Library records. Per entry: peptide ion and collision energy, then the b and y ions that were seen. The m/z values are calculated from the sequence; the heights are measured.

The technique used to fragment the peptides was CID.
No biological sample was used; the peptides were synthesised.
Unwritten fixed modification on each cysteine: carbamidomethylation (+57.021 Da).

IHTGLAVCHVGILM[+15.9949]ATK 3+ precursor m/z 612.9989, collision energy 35
(251.150, 23) b(2)
(290.162, 3) y(5)^2
(352.198, 4) b(3)
(466.233, 2) y(4)
(493.279, 6) y(9)^2
(495.253, 8) b(9)^2
(522.303, 4) b(5)
(544.787, 8) b(10)^2
(573.298, 6) b(11)^2
(579.317, 5) y(5)
(593.341, 2) b(6)
(622.828, 2) y(11)^2
(629.840, 2) b(12)^2
(658.347, 5) y(12)^2
(686.382, 2) b(13)^2
(692.401, 3) y(6)
(714.889, 3) y(13)^2
(743.399, 28) y(14)^2
(749.423, 36) y(7)
(759.900, 2) b(14)^2
(793.923, 100) y(15)^2
(795.418, 22) b(15)^2
(845.942, 4) b(16)^2
(848.491, 11) y(8)
(852.440, 2) b(8)
(862.453, 2) y(16)^2
(985.550, 3) y(9)
(1145.588, 2) b(11)

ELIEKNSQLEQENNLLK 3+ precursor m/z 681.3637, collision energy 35
(243.134, 17) b(2)
(244.166, 3) y(4)^2
(260.197, 9) y(2)
(356.218, 6) b(3)
(373.281, 7) y(3)
(407.719, 2) b(7)^2
(429.738, 13) y(7)^2
(471.748, 4) b(8)^2
(485.261, 12) b(4)
(487.324, 7) y(4)
(494.259, 13) y(8)^2
(528.290, 5) b(9)^2
(550.801, 23) y(9)^2
(592.812, 9) b(10)^2
(601.367, 46) y(5)
(613.356, 3) b(5)
(614.830, 26) y(10)^2
(656.841, 12) b(11)^2
(658.346, 49) y(11)^2
(715.368, 4) y(12)^2
(721.362, 5) b(12)^2
(727.398, 7) b(6)
(730.409, 29) y(6)
(778.384, 6) b(13)^2
(779.415, 35) y(13)^2
(814.430, 3) b(7)
(835.405, 26) b(14)^2
(843.936, 53) y(14)^2
(858.468, 39) y(7)
(891.947, 14) b(15)^2
(900.479, 100) y(15)^2
(942.489, 3) b(8)
(948.489, 10) b(16)^2
(987.511, 23) y(8)
(1055.573, 4) b(9)
(1100.595, 6) y(9)
(1184.616, 1) b(10)

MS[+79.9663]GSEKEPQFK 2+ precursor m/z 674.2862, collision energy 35
(294.181, 13) y(2)
(299.046, 3) b(2)
(324.671, 2) y(5)^2
(356.068, 2) b(3)
(388.719, 5) y(6)^2
(415.144, 5) b(7)^2
(422.240, 3) y(3)
(443.100, 3) b(4)
(453.240, 1) y(7)^2
(463.670, 2) b(8)^2
(496.756, 2) y(8)^2
(519.293, 100) y(4)
(525.267, 74) y(9)^2
(527.699, 6) b(9)^2
(572.142, 13) b(5)
(601.233, 39) b(10)^2
(608.766, 9) y(10)^2
(648.335, 25) y(5)
(700.237, 7) b(6)
(776.430, 19) y(6)
(829.280, 23) b(7)
(905.473, 2) y(7)
(992.505, 4) y(8)
(1049.526, 4) y(9)
(1054.391, 4) b(9)
(1201.459, 4) b(10)